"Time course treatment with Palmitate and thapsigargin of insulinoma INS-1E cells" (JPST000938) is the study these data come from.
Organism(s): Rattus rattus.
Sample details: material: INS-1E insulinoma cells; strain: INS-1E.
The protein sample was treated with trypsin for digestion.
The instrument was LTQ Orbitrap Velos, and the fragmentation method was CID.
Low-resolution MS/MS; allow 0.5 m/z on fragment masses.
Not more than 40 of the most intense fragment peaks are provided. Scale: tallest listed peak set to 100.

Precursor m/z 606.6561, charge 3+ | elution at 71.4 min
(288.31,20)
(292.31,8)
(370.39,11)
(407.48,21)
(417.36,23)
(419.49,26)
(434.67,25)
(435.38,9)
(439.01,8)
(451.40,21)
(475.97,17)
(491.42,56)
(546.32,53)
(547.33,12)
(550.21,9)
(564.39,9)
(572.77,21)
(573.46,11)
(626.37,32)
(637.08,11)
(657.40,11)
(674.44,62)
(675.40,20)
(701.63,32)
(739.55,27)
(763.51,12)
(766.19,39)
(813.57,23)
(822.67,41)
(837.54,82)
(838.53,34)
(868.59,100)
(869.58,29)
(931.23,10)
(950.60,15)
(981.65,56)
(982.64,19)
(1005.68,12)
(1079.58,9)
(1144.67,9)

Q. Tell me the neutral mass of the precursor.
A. Using (m/z − 1.00728) × 3, the mass is 1816.946 Da.

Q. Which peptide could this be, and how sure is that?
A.
1. [+304.2054]-ASYLEIYQEEIR	99%

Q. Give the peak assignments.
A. 868.59 is b5, 837.54 is y6, 674.44 is y5, 981.65 is b6, 491.42 is b6^2, 546.32 is y4, 822.67 is b11^2, 766.19 is b10^2, 838.53 is y6 M+1, 701.63 is b9^2, 626.37 is b3, 869.58 is b5 M+1, 739.55 is b4, 419.49 is y6^2, 813.57 is b11-H2O^2, 417.36 is y3, 572.77 is b7^2, 288.31 is y2, 675.40 is y5 M+1, 982.64 is b6 M+1, 475.97 is y7^2, 950.60 is y7, 547.33 is y4 M+1, 370.39 is b4^2, 637.08 is b8^2, 657.40 is y5-NH3, 1144.67 is b7, 1079.58 is y8, 435.38 is a2